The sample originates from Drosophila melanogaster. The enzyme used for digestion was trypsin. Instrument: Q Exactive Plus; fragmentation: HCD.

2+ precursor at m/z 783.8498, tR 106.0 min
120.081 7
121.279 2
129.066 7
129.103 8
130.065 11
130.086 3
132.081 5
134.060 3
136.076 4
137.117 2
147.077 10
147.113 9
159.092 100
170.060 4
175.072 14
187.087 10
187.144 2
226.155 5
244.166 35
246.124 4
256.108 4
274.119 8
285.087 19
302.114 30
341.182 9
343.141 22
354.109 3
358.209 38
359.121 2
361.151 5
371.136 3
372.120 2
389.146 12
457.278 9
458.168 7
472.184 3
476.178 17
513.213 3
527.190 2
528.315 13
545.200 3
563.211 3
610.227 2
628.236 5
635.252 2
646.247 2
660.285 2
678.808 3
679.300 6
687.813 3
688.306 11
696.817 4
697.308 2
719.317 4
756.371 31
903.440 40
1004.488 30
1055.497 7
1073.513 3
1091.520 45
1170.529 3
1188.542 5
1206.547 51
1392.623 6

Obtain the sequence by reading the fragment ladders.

Precursor neutral mass is 1565.685 Da (m/z 783.8498, charge state 2+).

y ions, from the C-terminus, starting at water plus a proton (19.018):
y1 147.113: +128.095 = K
y2 244.166: +97.053 = P
y3 358.209: +114.043 = N
y4 457.278: +99.069 = V
y5 528.315: +71.037 = A
y6 756.371: +228.056 = C(+125.05)
y7 903.440: +147.069 = F
y8 1004.488: +101.048 = T
y9 1091.520: +87.032 = S
y10 1206.547: +115.027 = D
y11 1392.623: +186.076 = W
End of the y ladder to MH+: 174.07 = a gap consistent with S + S

We read the b series from the N-terminus, starting from a proton (1.007):
b2 175.072: +174.065 = a gap consistent with S + S
b3 361.151: +186.079 = W
b4 476.178: +115.027 = D
b5 563.211: +87.033 = S

What the steps support is (174.065 Da)WDSTFC[Nethylmaleimide]AVNPK; they leave the rest open.

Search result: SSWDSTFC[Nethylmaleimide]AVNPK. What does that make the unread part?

SS accounts for the 174.065 gap (calc. 174.064).
Calculated mass 1565.682 Da; observed 1565.685 Da.

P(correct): 99%
What each peak is: 120.08 imm F, 129.10 y1-H2O, 130.09 y1-NH3, 147.08 a2, 147.11 y1, 159.09 imm W, 175.07 b2, 226.16 y2-H2O, 244.17 y2, 246.12 int. SW-CO, 256.11 int. SW-H2O, 274.12 int. SW, 302.11 int. WD, 341.18 y3-NH3, 343.14 b3-H2O, 358.21 y3, 361.15 b3, 371.14 int. SWD-H2O, 389.15 int. SWD, 457.28 y4, 458.17 b4-H2O, 476.18 b4, 513.21 int. C[Nethylmaleimide]AVN, 528.32 y5, 545.20 b5-H2O, 563.21 b5, 646.25 b6-H2O, 687.81 y11-H2O++, 688.31 y11-NH3++, 696.82 y11++, 756.37 y6, 903.44 y7, 1004.49 y8, 1073.51 y9-H2O, 1091.52 y9, 1188.54 y10-H2O, 1206.55 y10, 1392.62 y11